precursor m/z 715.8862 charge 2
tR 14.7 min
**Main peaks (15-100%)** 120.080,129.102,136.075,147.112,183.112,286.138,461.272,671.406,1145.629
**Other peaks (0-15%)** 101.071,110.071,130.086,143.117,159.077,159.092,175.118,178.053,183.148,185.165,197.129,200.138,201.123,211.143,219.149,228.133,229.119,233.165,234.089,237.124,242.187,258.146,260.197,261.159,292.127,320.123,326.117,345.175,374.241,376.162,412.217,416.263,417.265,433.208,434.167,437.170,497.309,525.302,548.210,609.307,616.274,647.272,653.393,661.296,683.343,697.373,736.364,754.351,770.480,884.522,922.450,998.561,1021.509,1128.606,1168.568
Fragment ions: 671.406 is y(6) | 286.138 is b(2) | 183.112 is internal-IS-H2O | 120.080 is immonium F | 129.102 is y(1)-H2O | 1145.629 is y(10) | 147.112 is y(1) | 461.272 is y(4) | 525.302 is internal-PISNI | 143.117 is a(1) | 412.217 is internal-PISN | 998.561 is y(9) | 183.148 is internal-PI-CO | 770.480 is y(7) | 201.123 is internal-IS | 211.143 is internal-PI | 200.138 is internal-NI-CO | 228.133 is internal-NI | 884.522 is y(8) | 130.086 is y(1)-NH3 | 374.241 is y(3) | 258.146 is a(2) | 376.162 is internal-FNN | 242.187 is y(2)-H2O | 661.296 is b(5) | 433.208 is b(3) | 197.129 is internal-VP | 260.197 is y(2) | 1128.606 is y(10)-NH3 | 653.393 is y(6)-H2O
Top hit: [+57.0215]-IDFNNVPISNIK
Probability correct: 0.55
Competing matches: ID[+57.0215]FNNVPISNIK (confidence 0.20)
Positional isomers that this scan does not fully resolve.
Neutral mass: 1429.758 Da

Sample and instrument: Species listed for the study: Dictyostelium discoideum and Salmonella enterica subsp. enterica serovar Typhimurium str. 14028S. Recorded for this sample: fraction: gel slice 6. Cleavage enzyme: trypsin. Tandem mass spectra were obtained on Q Exactive by means of HCD fragmentation.